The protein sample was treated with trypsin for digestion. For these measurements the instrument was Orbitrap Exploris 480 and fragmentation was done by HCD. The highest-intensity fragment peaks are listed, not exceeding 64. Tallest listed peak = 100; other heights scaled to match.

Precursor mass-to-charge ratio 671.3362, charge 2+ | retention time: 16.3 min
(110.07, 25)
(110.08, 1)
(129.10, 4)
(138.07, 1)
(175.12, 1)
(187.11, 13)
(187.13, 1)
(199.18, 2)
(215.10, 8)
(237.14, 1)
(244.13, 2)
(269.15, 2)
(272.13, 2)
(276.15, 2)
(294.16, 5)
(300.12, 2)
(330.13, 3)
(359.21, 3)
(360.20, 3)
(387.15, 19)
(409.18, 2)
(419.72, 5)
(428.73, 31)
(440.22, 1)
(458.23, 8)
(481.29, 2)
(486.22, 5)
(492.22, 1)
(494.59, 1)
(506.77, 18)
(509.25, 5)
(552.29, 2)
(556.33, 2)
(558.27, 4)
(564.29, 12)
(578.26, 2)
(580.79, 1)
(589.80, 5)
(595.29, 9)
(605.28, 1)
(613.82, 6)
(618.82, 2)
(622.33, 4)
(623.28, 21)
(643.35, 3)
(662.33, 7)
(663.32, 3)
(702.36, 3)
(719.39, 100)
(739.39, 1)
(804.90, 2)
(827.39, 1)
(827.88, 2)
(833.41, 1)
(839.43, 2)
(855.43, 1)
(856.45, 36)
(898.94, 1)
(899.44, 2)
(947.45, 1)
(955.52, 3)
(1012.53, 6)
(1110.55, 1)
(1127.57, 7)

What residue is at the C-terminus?
Y = tyrosine.

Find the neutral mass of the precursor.
Mass (neutral) 1340.658 Da, computed as (m/z − 1.00728) × 2.

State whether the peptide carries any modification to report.
Modifications to report: none.

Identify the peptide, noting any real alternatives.
DVDGVHPINRGY
Probability correct: 0.99

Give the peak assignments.
y6 719.39 | y7 856.45 | y7++ 428.73 | imm. H 110.07 | b6 623.28 | b4 387.15 | y9++ 506.77 | a2 187.11 | y10++ 564.29 | a6 595.29 | a5 458.23 | b2 215.10 | precursor-H2O++ 662.33 | y10 1127.57 | y11++ 613.82 | y9 1012.53 | b5 486.22 | y4 509.25 | int. GVH 294.16 | y5 622.33 | y6++ 360.20 | b3 330.13 | y6-NH3 702.36 | y8 955.52 | y7-NH3 839.43 | b10++ 552.29 | int. VDG 272.13 | int. PINR 481.29 | int. DGVH 409.18 | int. VH 237.14 | b11++ 580.79 | b8 833.41 | y4-NH3 492.22 | y10-NH3 1110.55

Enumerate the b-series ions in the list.
b2, b3, b4, b5, b6, b8, b10 and b11.

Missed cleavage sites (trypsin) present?
1 left uncut: after R10.